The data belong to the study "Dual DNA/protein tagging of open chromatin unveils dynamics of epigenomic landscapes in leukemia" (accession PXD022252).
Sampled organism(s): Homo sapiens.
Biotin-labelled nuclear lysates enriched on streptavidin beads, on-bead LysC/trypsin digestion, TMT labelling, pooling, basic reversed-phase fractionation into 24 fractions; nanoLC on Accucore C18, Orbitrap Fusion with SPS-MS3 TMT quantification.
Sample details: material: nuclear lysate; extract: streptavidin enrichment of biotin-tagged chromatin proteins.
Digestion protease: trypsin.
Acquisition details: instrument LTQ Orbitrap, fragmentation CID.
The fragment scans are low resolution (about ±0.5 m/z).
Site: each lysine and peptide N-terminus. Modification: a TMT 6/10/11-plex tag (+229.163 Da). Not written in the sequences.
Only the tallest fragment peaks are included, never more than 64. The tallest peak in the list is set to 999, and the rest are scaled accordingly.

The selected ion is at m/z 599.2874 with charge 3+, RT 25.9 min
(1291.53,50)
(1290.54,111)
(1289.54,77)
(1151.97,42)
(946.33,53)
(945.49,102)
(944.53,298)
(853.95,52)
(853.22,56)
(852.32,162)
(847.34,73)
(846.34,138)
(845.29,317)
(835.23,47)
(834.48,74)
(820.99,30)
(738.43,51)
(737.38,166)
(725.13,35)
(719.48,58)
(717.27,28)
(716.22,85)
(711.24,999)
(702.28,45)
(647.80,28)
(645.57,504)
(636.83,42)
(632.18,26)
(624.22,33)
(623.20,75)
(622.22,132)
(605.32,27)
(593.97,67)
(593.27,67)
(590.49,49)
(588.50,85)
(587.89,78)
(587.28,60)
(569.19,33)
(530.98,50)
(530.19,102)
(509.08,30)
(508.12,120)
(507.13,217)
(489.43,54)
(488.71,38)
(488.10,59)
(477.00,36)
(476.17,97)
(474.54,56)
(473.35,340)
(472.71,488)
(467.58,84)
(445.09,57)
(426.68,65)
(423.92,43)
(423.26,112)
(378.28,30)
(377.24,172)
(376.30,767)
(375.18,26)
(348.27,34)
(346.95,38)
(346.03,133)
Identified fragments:
* 376.30 = y1 +K
* 507.13 = y2 +M
* 622.22 = y3 +D
* 737.38 = y4 +D
* 852.32 = y5 +D
* 426.68 = y5^2+
* 476.17 = y6^2+ +V
* 488.10 = b2 +EE
* 716.22 = b4 +PM
* 845.29 = b5 +E
* 423.26 = b5^2+
* 944.53 = b6 +V
* 472.71 = b6^2+
* 530.19 = b7^2+ +D
* 587.89 = b8^2+ +D
* 1289.54 = b9 +D
* 645.57 = b9^2+
* 711.24 = b10^2+ +M
* 605.32 = y3-17
* 1290.54 = y9-18
* 467.58 = y6-18^2+ or y6-17^2+
* 377.24 = y1 13C
* 717.27 = b4 13C
* 738.43 = y4 13C
* 846.34 = b5 13C
* 853.22 = y5 13C
* 945.49 = b6 13C
Best match: EEPMEVDDDMK, probability 0.99
Elemental formula: C69[13C]8H124N14[15N]2O28S2 | Cleavages seen: 8 of 10 | Organism: Homo sapiens | Neutral mass: 1794.840 Da | Order taken from the database: E1-E2, P3-M4